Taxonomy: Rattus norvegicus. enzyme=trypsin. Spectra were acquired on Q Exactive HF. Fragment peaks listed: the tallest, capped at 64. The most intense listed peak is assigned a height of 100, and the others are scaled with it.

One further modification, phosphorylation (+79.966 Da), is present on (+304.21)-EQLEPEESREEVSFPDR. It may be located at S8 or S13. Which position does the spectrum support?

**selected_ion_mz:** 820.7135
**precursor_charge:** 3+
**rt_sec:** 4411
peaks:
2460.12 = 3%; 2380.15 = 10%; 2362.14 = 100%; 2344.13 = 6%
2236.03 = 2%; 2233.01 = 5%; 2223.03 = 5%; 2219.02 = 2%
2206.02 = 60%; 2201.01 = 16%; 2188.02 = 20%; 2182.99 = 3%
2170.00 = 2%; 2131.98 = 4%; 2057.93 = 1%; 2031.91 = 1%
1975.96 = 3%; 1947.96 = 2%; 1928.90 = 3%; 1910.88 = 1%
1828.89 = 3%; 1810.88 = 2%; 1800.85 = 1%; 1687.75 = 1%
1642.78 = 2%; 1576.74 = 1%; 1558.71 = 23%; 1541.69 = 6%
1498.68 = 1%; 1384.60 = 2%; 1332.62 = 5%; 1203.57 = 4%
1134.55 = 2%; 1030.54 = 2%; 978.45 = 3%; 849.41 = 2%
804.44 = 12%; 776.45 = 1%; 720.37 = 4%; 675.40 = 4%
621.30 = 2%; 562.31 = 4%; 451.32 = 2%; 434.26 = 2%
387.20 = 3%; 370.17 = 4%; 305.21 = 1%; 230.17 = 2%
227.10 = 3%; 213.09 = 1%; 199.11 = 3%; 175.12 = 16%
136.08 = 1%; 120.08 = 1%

Supporting ion data: y5 at 621.30, y6 at 720.37 and y8 at 978.45. Fit: S8, not S13. Answer: S8 ((+304.21)-EQLEPEES(+79.97)REEVSFPDR).

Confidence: near certain, 99%
Labelled peaks: y1 at 175.12; y3 at 387.20; y5 at 621.30; y6 at 720.37; y7 at 849.41; y8 at 978.45; y9 at 1134.55; b1 at 434.26; b2 at 562.31; b3 at 675.40; b4 at 804.44; b6 at 1030.54; y3-NH3 at 370.17; y10-H3PO4 at 1203.57; y11-H3PO4 at 1332.62; y13-H3PO4 at 1558.71; y14-H3PO4 at 1687.75; y15-H3PO4 at 1800.85; y16-H3PO4 at 1928.90; b11-H3PO4 at 1642.78; b13-H3PO4 at 1828.89; b14-H3PO4 at 1975.96; b16-H3PO4 at 2188.02; a4 at 776.45; prec at 2460.12; F immonium at 120.08; intact tag at 305.21